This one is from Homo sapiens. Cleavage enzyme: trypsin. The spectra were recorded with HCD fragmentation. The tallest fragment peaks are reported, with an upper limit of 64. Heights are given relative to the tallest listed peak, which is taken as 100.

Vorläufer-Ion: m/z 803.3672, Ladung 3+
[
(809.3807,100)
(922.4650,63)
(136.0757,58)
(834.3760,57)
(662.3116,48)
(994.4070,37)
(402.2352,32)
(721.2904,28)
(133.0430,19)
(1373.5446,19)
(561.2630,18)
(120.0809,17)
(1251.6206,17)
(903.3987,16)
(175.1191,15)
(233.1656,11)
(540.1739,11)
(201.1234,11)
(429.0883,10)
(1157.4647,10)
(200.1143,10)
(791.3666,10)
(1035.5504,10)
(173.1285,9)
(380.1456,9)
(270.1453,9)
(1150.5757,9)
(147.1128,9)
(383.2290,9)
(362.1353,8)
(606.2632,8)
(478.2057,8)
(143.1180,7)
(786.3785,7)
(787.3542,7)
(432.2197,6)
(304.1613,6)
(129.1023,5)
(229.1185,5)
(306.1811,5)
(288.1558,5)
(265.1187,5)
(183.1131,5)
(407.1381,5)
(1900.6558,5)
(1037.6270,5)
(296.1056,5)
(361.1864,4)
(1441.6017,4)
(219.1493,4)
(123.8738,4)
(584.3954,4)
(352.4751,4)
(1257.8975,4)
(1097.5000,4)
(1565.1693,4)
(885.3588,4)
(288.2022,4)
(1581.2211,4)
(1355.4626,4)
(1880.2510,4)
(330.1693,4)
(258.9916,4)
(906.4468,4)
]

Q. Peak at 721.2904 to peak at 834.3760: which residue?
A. The gap is 113.0856, which matches leucine or isoleucine (L/I), residue mass 113.0841.

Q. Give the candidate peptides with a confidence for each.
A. (carb)-RYDQDLC(cam)YTDILFTEQER (prob. 99%)

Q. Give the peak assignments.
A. y6 = 809.38; y7 = 922.47; immonium Y = 136.08; b6 = 834.38; y5 = 662.31; b7 = 994.41; b5 = 721.29; immonium C(cam) = 133.04; b10 = 1373.54; y4 = 561.26; immonium F = 120.08; y10 = 1251.62; y1 = 175.12; internal-C(cam)YTD = 540.17; internal-DL-CO = 201.12; b8 = 1157.46; b1 = 200.11; y6-H2O = 791.37; y8 = 1035.55; internal-YTD = 380.15; y9 = 1150.58; internal-YTD-H2O = 362.14; b4 = 606.26; b3 = 478.21; y3 = 432.22; y2 = 304.16; internal-DL = 229.12; internal-YT = 265.12; internal-TDI = 330.17

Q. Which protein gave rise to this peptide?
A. 116 kDa U5 small nuclear ribonucleoprotein component (EFTUD2, Q15029), residues 160 to 177.

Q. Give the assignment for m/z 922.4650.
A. The m/z 922.4650 peak is y7, meaning the last 7 residues (LFTEQER), charge 1+.